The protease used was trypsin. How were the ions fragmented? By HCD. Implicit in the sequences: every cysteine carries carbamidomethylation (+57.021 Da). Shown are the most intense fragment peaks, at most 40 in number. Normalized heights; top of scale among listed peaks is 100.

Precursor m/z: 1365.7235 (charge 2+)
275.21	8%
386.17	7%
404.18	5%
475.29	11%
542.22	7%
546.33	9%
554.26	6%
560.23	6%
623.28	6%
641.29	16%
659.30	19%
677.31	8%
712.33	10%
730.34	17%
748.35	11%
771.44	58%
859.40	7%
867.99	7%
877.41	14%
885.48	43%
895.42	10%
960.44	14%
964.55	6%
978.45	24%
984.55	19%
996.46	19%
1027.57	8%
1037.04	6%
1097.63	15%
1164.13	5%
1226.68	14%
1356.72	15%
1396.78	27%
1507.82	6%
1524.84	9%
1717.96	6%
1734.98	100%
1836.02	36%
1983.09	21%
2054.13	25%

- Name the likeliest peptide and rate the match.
  SSGTASSVAFTPLQGLEIVNPQAAEKK
Assignment confidence: near certain, 99%
Alternatives: none close

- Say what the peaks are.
  m/z 275.21: y(2) +KK
m/z 475.29: y(4) +AE
m/z 546.33: y(5) +A
m/z 771.44: y(7) +PQ
m/z 885.48: y(8) +N
m/z 984.55: y(9) +V
m/z 1097.63: y(10) +I
m/z 1226.68: y(11) +E
m/z 1396.78: y(13) +GL
m/z 1524.84: y(14) +Q
m/z 1734.98: y(16) +PL
m/z 867.99: y(16)²⁺
m/z 1836.02: y(17) +T
m/z 1983.09: y(18) +F
m/z 2054.13: y(19) +A
m/z 1027.57: y(19)²⁺
m/z 1164.13: y(22)²⁺ +SSV
m/z 404.18: b(5)
m/z 677.31: b(8) +SSV
m/z 748.35: b(9) +A
m/z 895.42: b(10) +F
m/z 996.46: b(11) +T
m/z 1507.82: y(14)-NH3
m/z 1717.96: y(16)-NH3
m/z 386.17: b(5)-H2O
m/z 560.23: b(7)-H2O
m/z 659.30: b(8)-H2O
m/z 730.34: b(9)-H2O
m/z 877.41: b(10)-H2O
m/z 978.45: b(11)-H2O
m/z 1356.72: p-H2O²⁺

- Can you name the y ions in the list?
  y2, y4, y5, y7, y8, y9, y10, y11, y13, y14, y16, y17, y18, y19 and y22.

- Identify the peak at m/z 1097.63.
  The ion y(10) gives the peak at m/z 1097.63; it corresponds to the last 10 residues (IVNPQAAEKK), charge 1+.